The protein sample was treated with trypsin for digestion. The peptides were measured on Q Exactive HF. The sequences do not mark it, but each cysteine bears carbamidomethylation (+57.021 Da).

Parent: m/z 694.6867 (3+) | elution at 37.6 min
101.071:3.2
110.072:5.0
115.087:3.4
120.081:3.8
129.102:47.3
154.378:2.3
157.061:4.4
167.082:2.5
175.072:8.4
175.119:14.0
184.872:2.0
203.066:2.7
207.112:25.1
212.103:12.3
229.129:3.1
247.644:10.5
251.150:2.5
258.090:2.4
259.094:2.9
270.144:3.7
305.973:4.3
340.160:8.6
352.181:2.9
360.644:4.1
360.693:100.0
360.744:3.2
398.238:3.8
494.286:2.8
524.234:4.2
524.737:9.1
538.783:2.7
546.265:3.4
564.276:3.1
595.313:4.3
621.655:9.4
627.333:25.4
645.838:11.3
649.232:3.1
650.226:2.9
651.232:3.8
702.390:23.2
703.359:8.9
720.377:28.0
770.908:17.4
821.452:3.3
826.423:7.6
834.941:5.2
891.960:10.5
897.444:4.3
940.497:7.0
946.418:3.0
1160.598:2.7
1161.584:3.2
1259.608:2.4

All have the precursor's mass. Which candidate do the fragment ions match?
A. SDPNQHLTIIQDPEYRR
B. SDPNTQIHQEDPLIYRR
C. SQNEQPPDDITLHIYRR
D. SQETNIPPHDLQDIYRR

A, peptide SDPNQHLTIIQDPEYRR. Matched b and y ions: 14 for A, 9 for B, 3 for C and 3 for D.

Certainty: firm, 99%
Fragment matches: 101.07 Q immonium | 110.07 H immonium | 175.07 a2 | 175.12 y1 | 203.07 b2 | 212.10 int. PN | 247.64 y3^2 | 251.15 int. HL | 340.16 int. PNQ | 352.18 y5-NH3^2 | 360.69 y5^2 | 494.29 y3 | 538.78 y8^2 | 546.27 int. PEYR | 595.31 y9^2 | 627.33 y15^3 | 645.84 y10^2 | 702.39 y11^2 | 703.36 y5-NH3 | 720.38 y5 | 770.91 y12^2 | 826.42 y13-NH3^2 | 834.94 y13^2 | 891.96 y14^2 | 940.50 y15^2